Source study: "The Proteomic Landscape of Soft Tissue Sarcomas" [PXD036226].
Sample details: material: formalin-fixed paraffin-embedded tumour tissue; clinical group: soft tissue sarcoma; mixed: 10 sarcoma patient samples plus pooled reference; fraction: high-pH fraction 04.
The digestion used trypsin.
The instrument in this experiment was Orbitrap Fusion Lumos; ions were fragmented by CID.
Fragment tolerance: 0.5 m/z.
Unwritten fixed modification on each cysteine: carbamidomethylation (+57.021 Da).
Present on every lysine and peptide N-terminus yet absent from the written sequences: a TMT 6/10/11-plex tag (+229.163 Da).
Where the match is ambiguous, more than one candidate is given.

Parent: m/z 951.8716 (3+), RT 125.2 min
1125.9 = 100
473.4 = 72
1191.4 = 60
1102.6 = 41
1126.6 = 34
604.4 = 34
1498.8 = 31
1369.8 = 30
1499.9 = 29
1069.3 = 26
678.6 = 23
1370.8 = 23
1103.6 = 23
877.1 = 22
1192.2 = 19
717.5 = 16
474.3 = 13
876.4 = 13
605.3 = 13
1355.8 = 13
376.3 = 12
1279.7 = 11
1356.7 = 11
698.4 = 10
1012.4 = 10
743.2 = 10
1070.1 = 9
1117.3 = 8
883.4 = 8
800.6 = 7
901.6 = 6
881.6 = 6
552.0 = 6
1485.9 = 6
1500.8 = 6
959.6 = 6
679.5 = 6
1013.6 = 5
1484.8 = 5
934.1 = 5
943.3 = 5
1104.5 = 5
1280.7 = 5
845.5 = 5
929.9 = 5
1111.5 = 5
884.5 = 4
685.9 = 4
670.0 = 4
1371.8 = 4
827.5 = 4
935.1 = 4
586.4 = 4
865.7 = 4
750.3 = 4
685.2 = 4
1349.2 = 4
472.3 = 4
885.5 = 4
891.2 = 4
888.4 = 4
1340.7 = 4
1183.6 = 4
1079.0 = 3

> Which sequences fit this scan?
NQLIEQFPGIEPWLNQIMPK (0.99)

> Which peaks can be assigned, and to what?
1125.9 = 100 b17++
473.4 = 72 y2
1191.4 = 60 b18++ or y18++
1102.6 = 41 b7
1126.6 = 34 y17-H2O++ or y17-NH3++
604.4 = 34 y3
1498.8 = 31 b11
1369.8 = 30 b10
1499.9 = 29 b11 isotope
1069.3 = 26 b16++
678.6 = 23 y9++
1370.8 = 23 b10 isotope
1103.6 = 23 b7 isotope
877.1 = 22 unknown
1192.2 = 19 unknown
717.5 = 16 y4
474.3 = 13 y2 isotope
876.4 = 13 y13++
605.3 = 13 y3 isotope
1355.8 = 13 y9
376.3 = 12 y1
1279.7 = 11 unknown
1356.7 = 11 y9 isotope
698.4 = 10 b4
1012.4 = 10 unknown
743.2 = 10 y10++
1070.1 = 9 unknown
1117.3 = 8 unknown
883.4 = 8 unknown
800.6 = 7 unknown
901.6 = 6 unknown
881.6 = 6 unknown
552.0 = 6 unknown
1485.9 = 6 y10 isotope
1500.8 = 6 unknown
959.6 = 6 y6
679.5 = 6 unknown
1013.6 = 5 unknown
1484.8 = 5 y10
934.1 = 5 unknown
943.3 = 5 unknown
1104.5 = 5 unknown
1280.7 = 5 unknown
845.5 = 5 y5
929.9 = 5 unknown
1111.5 = 5 unknown
884.5 = 4 unknown
685.9 = 4 unknown
670.0 = 4 unknown
1371.8 = 4 unknown
827.5 = 4 unknown
935.1 = 4 unknown
586.4 = 4 y3-H2O
865.7 = 4 unknown
750.3 = 4 unknown
685.2 = 4 unknown
1349.2 = 4 unknown
472.3 = 4 b2
885.5 = 4 unknown
891.2 = 4 unknown
888.4 = 4 unknown
1340.7 = 4 unknown
1183.6 = 4 unknown
1079.0 = 3 unknown

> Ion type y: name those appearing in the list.
y1, y2, y3, y4, y5, y6, y9, y10 and y13.